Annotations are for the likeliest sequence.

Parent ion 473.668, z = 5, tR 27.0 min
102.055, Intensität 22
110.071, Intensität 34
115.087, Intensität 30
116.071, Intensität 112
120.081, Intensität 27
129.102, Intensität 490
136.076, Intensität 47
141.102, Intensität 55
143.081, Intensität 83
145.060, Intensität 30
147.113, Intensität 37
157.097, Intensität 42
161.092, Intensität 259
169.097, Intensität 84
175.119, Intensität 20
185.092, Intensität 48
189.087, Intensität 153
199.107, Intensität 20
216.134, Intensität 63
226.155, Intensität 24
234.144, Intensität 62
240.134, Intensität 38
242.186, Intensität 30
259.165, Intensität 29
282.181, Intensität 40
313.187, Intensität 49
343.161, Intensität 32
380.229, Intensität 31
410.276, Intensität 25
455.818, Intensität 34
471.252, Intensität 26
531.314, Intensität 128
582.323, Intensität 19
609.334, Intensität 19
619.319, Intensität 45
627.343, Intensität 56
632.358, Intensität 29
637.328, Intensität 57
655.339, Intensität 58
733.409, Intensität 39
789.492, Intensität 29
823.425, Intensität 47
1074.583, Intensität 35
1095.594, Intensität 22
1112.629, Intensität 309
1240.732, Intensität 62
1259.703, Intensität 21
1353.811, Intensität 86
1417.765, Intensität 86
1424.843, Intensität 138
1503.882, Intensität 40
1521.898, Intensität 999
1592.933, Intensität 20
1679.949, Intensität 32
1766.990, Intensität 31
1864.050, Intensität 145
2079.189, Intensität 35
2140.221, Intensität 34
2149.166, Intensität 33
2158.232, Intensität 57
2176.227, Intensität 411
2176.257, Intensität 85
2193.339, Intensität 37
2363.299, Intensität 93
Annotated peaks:
- y1-H2O, 129.102
- int AP-CO, 141.102
- y1, 147.113
- int SP-CO, 157.097
- a2, 161.092
- int AP, 169.097
- int SP, 185.092
- b2, 189.087
- int TP, 199.107
- y2-H2O, 216.134
- int KP, 226.155
- y2, 234.144
- int APA, 240.134
- int LK, 242.186
- int PAL, 282.181
- int PSK, 313.187
- int PSSA, 343.161
- int KPGP, 380.229
- int PALK, 410.276
- y5, 531.314
- int PGPKTT, 582.323
- y6, 632.358
- y7, 733.409
- y11-NH3, 1095.594
- y11, 1112.629
- y12, 1240.732
- y13, 1353.811
- y14, 1424.843
- y15-H2O, 1503.882
- y15, 1521.898
- y16, 1592.933
- y17, 1679.949
- y18, 1766.990
- y19, 1864.050
- y21, 2079.189
- y22-H2O, 2158.232
- y22, 2176.227
Sequence: TSPSKPSSAPALKPGPKTTPTVSK
Assignment confidence: confident
Competing matches: n/a
Chemical formula: C104H178N28O34
Intensity explained: 77%
Bonds covered: 16 of 23
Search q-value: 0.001
Protein's organism: Mus musculus

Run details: Organism: Mus musculus. Prep note: protease digestion skipped. The instrument was Q Exactive.